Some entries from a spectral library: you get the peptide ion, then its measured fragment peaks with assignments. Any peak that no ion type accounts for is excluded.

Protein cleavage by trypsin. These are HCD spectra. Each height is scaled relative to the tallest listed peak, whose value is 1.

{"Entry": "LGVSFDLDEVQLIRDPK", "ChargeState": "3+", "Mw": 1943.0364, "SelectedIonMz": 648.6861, "peaks": [[120.081,0.338,"Imm-F"],[129.103,0.341,"y1-18"],[130.087,0.075,"y1-17"],[143.118,0.116,"a2"],[147.113,0.215,"y1"],[171.113,0.211,"b2"],[187.108,0.065,"int. VS"],[201.124,0.085,"int. DL-28"],[207.114,0.146,"int. SF-28"],[226.156,0.126,"y2-18"],[229.119,0.065,"int. DL"],[235.108,0.083,"int. SF"],[244.166,1.000,"y2"],[270.182,0.053,"b3"],[350.136,0.133,"int. SFD"],[515.295,0.085,"y4"],[628.385,0.077,"y5"],[741.470,0.076,"y6"],[837.944,0.116,"y14^2+"],[869.524,0.153,"y7"],[915.983,0.053,"y16^2+"],[968.590,0.096,"y8"],[1097.632,0.070,"y9"],[1212.666,0.114,"y10"]]}
Chance of being right: 99%

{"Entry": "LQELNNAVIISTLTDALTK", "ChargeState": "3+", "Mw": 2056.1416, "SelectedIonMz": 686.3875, "peaks": [[129.103,0.657,"y1-18"],[147.113,0.514,"y1"],[242.151,0.461,"b2"],[648.360,0.653,"y6"],[712.365,0.513,"b6"],[761.448,0.440,"y7"],[766.378,0.341,"b7-17"],[783.402,0.561,"b7"],[862.496,0.361,"y8"],[865.447,0.459,"b8-17"],[882.472,0.434,"b8"],[949.523,1.000,"y9"],[1062.609,0.521,"y10"],[1175.697,0.320,"y11"]]}
Chance of being right: 99%